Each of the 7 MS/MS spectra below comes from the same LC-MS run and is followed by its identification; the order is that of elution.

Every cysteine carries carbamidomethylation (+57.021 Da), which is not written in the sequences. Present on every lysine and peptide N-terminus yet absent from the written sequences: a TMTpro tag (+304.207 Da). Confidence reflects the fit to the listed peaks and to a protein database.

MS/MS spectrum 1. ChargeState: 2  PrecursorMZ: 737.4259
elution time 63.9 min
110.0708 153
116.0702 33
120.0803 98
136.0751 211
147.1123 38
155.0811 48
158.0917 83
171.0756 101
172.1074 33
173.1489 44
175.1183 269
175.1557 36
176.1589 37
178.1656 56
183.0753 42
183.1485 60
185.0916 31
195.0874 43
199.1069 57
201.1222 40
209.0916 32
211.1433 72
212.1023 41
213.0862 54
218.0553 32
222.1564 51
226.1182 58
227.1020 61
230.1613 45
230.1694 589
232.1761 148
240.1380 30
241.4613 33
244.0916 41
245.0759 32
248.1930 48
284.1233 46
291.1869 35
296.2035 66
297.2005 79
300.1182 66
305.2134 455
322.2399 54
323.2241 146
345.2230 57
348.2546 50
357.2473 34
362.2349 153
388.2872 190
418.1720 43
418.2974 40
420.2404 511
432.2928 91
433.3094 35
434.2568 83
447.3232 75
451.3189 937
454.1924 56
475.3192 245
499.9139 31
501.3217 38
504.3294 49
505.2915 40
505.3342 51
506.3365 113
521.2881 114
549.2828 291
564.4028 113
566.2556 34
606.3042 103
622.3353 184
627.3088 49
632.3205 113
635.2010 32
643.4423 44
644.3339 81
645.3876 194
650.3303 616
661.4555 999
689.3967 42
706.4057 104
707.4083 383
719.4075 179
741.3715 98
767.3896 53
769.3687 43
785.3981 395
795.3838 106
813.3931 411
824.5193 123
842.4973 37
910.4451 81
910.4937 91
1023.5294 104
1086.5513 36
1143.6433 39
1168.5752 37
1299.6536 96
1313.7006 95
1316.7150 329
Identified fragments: y1 (451.3189), y2 (564.4028), y3 (661.4555), y4 (824.5193), b1 (420.2404), b2 (549.2828), b3 (650.3303), b4 (813.3931), b5 (910.4451), b6 (1023.5294), y1-H2O (433.3094), y3-H2O (643.4423), b3-H2O (632.3205), b4-H2O (795.3838), a2 (521.2881), a3 (622.3353), a4 (785.3981), Y immonium (136.0751), tag ion (305.2134)
Hits:
- DETYPIK | secure
Bonds covered: 6 of 6 | Residues whose order the peaks leave open: none

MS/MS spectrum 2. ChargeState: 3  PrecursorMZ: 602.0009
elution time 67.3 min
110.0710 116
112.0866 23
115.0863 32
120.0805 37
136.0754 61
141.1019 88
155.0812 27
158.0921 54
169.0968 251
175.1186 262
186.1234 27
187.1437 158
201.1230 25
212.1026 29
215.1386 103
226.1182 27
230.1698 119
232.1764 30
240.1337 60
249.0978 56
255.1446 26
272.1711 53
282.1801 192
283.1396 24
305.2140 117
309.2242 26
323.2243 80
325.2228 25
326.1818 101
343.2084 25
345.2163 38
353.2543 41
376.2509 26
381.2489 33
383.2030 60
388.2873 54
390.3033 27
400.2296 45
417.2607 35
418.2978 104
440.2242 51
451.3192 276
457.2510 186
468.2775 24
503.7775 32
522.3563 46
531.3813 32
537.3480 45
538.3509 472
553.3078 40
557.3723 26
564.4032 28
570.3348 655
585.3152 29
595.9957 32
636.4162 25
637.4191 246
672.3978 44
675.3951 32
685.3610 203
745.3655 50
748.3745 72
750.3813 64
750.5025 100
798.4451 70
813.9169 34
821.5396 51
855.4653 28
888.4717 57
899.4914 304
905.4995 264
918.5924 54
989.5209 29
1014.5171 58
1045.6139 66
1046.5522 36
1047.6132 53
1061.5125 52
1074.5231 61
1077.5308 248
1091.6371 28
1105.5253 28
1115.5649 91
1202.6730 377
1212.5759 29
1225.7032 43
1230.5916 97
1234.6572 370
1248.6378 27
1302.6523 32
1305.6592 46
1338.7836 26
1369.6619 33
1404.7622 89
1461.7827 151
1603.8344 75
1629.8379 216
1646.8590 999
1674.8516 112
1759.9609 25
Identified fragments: y1 (175.1186), y3 (343.2084), y4 (400.2296), y5 (457.2510), y6 (570.3348), y7 (685.3610), y8 (798.4451), y9 (899.4914), y10 (1014.5171), y11 (1115.5649), y12 (1230.5916), b1 (418.2978), b3^2+ (345.2163), b5 (905.4995), b6^2+ (503.7775), b8 (1234.6572), b10 (1404.7622), b11 (1461.7827), y1-NH3 (158.0921), y3-NH3 (326.1818), y4-NH3 (383.2030), y5-NH3 (440.2242), y6-NH3 (553.3078), y12-H2O (1212.5759), y13-NH3 (1369.6619), b2-NH3 (557.3723), b3-NH3 (672.3978), b5-NH3 (888.4717), b6-NH3 (989.5209), a1 (390.3033), parent-H2O^3+ (595.9957), internal-GGP (212.1026), internal-GPA (226.1182), internal-GGPA (283.1396), R-NH3 immonium (112.0866), tag ion (305.2140)
Hits:
- LRDTDTLDLGGPAR | secure
Bonds covered: 12 of 13 | Residues whose order the peaks leave open: P12-A13

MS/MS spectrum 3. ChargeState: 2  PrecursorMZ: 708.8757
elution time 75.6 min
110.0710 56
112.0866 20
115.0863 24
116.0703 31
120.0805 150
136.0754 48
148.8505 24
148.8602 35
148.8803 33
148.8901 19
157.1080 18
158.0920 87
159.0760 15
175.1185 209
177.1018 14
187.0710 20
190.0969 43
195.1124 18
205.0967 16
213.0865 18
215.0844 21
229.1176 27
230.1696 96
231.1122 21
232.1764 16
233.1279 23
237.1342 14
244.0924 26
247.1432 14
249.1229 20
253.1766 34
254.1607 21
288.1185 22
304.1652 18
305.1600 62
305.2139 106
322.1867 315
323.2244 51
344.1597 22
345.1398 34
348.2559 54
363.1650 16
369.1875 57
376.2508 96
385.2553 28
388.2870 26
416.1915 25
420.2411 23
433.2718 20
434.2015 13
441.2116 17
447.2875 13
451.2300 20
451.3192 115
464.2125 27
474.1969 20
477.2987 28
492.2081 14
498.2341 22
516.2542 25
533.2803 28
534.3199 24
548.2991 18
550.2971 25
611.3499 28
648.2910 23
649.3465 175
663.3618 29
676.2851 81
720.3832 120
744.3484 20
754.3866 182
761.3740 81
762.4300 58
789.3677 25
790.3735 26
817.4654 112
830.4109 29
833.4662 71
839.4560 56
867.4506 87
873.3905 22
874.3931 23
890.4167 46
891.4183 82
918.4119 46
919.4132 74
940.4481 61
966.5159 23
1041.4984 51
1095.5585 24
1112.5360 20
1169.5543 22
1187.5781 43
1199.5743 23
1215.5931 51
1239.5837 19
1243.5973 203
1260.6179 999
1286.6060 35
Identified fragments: y1 (175.1185), y2 (322.1867), y3 (451.2300), y4 (550.2971), y6 (754.3866), y8 (940.4481), y9 (1041.4984), b1 (376.2508), b2 (477.2987), b3 (534.3199), b4 (663.3618), b5 (720.3832), b6 (867.4506), b7 (966.5159), b8 (1095.5585), y1-H2O (157.1080), y1-NH3 (158.0920), y2-NH3 (305.1600), y3-NH3 (434.2015), y6-NH3^2+ (369.1875), a1 (348.2559), a6 (839.4560), internal-GEG (244.0924), internal-TGE (288.1185), internal-GFV (304.1652), internal-TGEG (345.1398), R-NH3 immonium (112.0866), F immonium (120.0805), tag ion (305.2139)
Hits:
- ATGEGFVEFR | secure
Bonds covered: 9 of 9 | Residues whose order the peaks leave open: none

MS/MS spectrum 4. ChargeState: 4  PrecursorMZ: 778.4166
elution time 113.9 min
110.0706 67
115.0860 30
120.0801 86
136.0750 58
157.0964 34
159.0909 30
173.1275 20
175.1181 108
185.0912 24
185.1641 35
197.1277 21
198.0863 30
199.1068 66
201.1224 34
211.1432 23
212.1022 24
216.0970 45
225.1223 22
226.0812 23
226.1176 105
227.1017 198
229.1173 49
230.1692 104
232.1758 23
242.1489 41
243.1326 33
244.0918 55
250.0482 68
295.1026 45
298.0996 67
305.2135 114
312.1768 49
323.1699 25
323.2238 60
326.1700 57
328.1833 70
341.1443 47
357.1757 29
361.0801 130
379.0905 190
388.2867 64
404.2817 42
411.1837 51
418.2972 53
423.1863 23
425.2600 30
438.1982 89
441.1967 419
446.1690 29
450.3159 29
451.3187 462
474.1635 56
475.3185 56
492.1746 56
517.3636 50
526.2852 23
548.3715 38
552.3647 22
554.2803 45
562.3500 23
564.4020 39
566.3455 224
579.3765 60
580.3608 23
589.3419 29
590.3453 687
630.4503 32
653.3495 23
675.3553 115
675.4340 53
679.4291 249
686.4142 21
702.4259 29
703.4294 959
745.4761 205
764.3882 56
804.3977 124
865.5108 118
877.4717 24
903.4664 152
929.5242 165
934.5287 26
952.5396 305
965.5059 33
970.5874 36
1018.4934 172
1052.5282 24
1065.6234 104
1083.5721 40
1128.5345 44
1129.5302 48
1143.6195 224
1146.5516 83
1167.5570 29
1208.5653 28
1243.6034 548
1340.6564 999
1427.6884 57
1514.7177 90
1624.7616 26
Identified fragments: y1 (175.1181), y2 (312.1768), y3 (425.2600), y5 (675.3553), y6 (804.3977), y7 (903.4664), y8 (1018.4934), y9 (1146.5516), y10 (1243.6034), y11 (1340.6564), y12 (1427.6884), y13 (1514.7177), b2 (475.3185), b3 (590.3453), b4 (703.4294), b6 (929.5242), b8 (1143.6195), y9-H2O (1128.5345), y9-NH3 (1129.5302), y14-H2O (1624.7616), a3 (562.3500), a4 (675.4340), internal-SP-CO (157.0964), internal-SP (185.0912), internal-QS-H2O (198.0863), internal-PE-CO (199.1068), internal-LD-CO (201.1224), internal-IP (211.1432), internal-QS (216.0970), internal-PQ (226.1176), internal-PE (227.1017), internal-LD (229.1173), internal-IQ (242.1489), internal-QD (244.0918), internal-PPQ (323.1699), internal-DIP (326.1700), internal-VDL (328.1833), internal-PQD (341.1443), internal-PPQD (438.1982), internal-PEVD (441.1967), internal-PEVDL (554.2803), internal-PEVDLV (653.3495), H immonium (110.0706), Y immonium (136.0750), tag ion (305.2135)
Hits:
- GLDIPEVDLVIQSSPPQDVESYIHR | secure
Bonds covered: 17 of 24 | Taxon: Mus musculus | Residues whose order the peaks leave open: G1-L2, P5-E6, V7-D8, L9-Q12, S21-Y22

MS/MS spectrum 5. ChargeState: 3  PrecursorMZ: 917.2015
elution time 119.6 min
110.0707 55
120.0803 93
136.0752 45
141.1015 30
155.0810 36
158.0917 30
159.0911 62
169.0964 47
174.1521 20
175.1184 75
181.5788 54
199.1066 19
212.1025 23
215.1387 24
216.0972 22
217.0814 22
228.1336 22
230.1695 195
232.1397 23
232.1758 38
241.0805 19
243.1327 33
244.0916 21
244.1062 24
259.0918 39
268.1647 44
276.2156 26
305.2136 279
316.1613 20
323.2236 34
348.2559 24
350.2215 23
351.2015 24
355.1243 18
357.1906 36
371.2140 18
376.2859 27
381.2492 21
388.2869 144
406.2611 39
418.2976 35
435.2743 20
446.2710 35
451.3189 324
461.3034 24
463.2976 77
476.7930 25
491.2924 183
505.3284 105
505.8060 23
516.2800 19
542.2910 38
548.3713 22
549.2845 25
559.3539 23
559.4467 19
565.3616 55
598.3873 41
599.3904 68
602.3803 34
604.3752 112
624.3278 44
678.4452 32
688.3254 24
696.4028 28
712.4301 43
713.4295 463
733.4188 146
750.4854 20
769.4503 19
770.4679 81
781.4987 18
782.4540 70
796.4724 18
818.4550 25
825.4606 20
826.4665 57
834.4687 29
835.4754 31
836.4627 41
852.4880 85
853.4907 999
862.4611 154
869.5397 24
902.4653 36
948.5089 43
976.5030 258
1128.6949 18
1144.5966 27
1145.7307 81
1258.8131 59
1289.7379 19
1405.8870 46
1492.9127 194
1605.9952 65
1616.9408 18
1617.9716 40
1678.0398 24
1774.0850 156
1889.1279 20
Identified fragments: y1 (175.1184), y2 (232.1397), y4 (446.2710), y5 (559.3539), y7 (713.4295), y8 (1145.7307), y9 (1258.8131), y10 (1405.8870), y11 (1492.9127), y12 (1605.9952), y14 (1774.0850), b1 (491.2924), b2 (604.3752), b3 (733.4188), b4 (862.4611), b5 (976.5030), b7 (1144.5966), y1-NH3 (158.0917), y3-NH3 (316.1613), y7-NH3 (696.4028), y8-NH3 (1128.6949), a1 (463.2976), a4 (834.4687), a5 (948.5089), internal-PGI (268.1647), internal-PGIL (381.2492), internal-PALSF (516.2800), F immonium (120.0803), W immonium (159.0911), tag ion (305.2136), a4 13C (835.4754)
Hits:
- WIEENPALSFLKPGILTGR | secure
Bonds covered: 15 of 18 | Taxon: Mus musculus | Residues whose order the peaks leave open: P6-A7, P13-G14, L16-T17

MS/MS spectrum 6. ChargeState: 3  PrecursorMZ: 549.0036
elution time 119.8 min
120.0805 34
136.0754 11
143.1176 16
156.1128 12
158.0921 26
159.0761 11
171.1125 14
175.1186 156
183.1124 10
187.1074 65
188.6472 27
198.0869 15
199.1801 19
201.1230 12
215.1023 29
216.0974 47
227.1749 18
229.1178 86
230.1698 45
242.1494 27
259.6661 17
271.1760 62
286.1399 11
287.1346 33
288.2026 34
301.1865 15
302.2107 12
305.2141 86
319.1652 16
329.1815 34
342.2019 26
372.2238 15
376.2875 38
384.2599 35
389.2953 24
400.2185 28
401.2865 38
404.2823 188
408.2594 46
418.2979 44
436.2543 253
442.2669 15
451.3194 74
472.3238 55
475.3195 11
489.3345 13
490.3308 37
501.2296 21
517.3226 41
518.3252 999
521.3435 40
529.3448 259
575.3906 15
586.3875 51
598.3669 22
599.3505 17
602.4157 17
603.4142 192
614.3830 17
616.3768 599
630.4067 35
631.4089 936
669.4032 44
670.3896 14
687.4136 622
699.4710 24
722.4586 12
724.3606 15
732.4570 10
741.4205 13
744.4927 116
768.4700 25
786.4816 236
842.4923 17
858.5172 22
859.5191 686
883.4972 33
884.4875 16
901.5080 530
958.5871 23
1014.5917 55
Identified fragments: y1 (175.1186), y2 (288.2026), y3 (401.2865), y4 (472.3238), y5 (529.3448), y6 (616.3768), y7 (687.4136), y8 (786.4816), y9 (901.5080), y10 (1014.5917), b1 (404.2823), b2 (518.3252), b3 (631.4089), b4 (744.4927), b5 (859.5191), b6 (958.5871), y1-NH3 (158.0921), y2-NH3 (271.1760), y3-NH3 (384.2599), y6-H2O (598.3669), y6-NH3 (599.3505), y7-H2O (669.4032), y7-NH3 (670.3896), y8-H2O (768.4700), y9-H2O (883.4972), y9-NH3 (884.4875), b3-NH3 (614.3830), b5-NH3 (842.4923), a1 (376.2875), a2 (490.3308), a3 (603.4142), internal-VA-CO (143.1176), internal-AS (159.0761), internal-VA (171.1125), internal-DV-CO (187.1074), internal-ASG-H2O (198.0869), internal-IL-CO (199.1801), internal-LD-CO (201.1230), internal-DV (215.1023), internal-ASG (216.0974), internal-IL (227.1749), internal-LD (229.1178), internal-GAL (242.1494), internal-DVA (286.1399), internal-ASGA (287.1346), internal-SGAL (329.1815), internal-ILD (342.2019), tag ion (305.2141)
Hits:
- VNILDVASGALLR | secure
Bonds covered: 12 of 12 | Taxon: Mus musculus | Residues whose order the peaks leave open: none

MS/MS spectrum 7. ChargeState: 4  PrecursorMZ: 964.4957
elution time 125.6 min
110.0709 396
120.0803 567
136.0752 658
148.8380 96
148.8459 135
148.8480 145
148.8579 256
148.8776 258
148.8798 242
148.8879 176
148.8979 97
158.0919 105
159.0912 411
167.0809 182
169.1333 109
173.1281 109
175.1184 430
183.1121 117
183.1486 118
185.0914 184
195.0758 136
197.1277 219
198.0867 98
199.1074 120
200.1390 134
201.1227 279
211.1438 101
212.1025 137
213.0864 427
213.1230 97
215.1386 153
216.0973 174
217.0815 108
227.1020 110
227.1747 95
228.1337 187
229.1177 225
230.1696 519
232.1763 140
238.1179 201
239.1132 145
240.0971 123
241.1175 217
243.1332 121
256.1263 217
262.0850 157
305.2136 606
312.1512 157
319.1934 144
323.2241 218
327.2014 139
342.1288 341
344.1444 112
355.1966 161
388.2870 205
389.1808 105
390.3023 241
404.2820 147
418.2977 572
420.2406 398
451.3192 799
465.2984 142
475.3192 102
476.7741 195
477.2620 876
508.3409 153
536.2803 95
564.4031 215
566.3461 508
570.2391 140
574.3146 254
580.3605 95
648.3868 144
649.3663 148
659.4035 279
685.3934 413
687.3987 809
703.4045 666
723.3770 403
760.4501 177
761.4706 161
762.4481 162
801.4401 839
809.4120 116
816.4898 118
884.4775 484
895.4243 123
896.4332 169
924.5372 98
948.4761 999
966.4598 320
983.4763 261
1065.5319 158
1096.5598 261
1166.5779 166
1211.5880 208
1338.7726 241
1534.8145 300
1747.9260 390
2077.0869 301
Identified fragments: y1 (175.1184), y6 (809.4120), y8 (983.4763), y9 (1096.5598), y10 (1211.5880), b1 (418.2977), b4 (760.4501), b10 (1534.8145), b12 (1747.9260), b15 (2077.0869), y1-NH3 (158.0919), a1 (390.3023), internal-VNI (327.2014), internal-PDE (342.1288), internal-PDEID (570.2391), F immonium (120.0803), Y immonium (136.0752), tag ion (305.2136)
Hits:
- ILNDVQDRFEVNISELPDEIDISSYIEQTR | probable
Bonds covered: 10 of 29 | Taxon: Mus musculus | Residues whose order the peaks leave open: L2-D4, V5-E10, V11-N12, I13-E15, L16-I20, Y25-T29

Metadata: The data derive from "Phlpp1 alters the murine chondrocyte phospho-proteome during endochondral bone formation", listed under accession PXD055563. Source species: Mus musculus. Proteolysis: trypsin. The mass spectrometer used for acquisition was Orbitrap Fusion Lumos.